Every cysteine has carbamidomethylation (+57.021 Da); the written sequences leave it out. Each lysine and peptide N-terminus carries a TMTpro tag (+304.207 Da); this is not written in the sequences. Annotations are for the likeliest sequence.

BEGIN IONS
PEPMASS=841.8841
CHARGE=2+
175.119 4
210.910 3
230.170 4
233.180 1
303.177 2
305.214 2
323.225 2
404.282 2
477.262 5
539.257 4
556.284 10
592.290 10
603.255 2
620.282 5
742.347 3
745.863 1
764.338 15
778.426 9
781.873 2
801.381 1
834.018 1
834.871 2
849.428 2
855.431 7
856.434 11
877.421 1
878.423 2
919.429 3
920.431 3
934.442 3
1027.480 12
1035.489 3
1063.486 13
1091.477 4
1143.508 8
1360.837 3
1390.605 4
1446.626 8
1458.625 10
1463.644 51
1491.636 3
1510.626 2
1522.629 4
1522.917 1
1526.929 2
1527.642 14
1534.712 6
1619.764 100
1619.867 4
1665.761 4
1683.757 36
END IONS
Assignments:
  175.119 y1 +R
  303.177 y2 +Q
  620.282 y5 +P(ox)GM(ox)
  919.429 y8 +IGE
  1091.477 y10 +GD
  477.262 b2 +GD
  592.290 b3 +D
  764.338 b5 +GD
  877.421 b6 +I
  934.442 b7 +G
  1063.486 b8 +E
  556.284 y5-CH4SO
  603.255 y5-NH3
  742.347 y7-CH4SO
  855.431 y8-CH4SO
  1027.480 y10-CH4SO
  849.428 a6
  1035.489 a8
  305.214 whole tag
Proposed peptide: GDDGDIGEP(ox)GM(ox)QR (likely)
Neutral mass: 1681.754 Da

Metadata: The sample was obtained from Python bivittatus. The study asks how post-prandial cardiac hypertrophy in Burmese pythons regresses during fasting after a meal. Python ventricular tissue from several feeding timepoints (2 pythons per timepoint, 2 preparations per ventricle) was profiled by TMT-based proteomics alongside transcriptomics, and FoxO1 function was tested in cultured cardiomyocytes treated with post-fed python plasma. Sample conditions: material: heart ventricle tissue; mixed: pooled feeding timepoints (TMT multiplex). The sample was digested using trypsin. The instrument was Q Exactive HF-X. These are deconvoluted peaks, so an ion of higher charge, the precursor included, can appear at its 1+ m/z.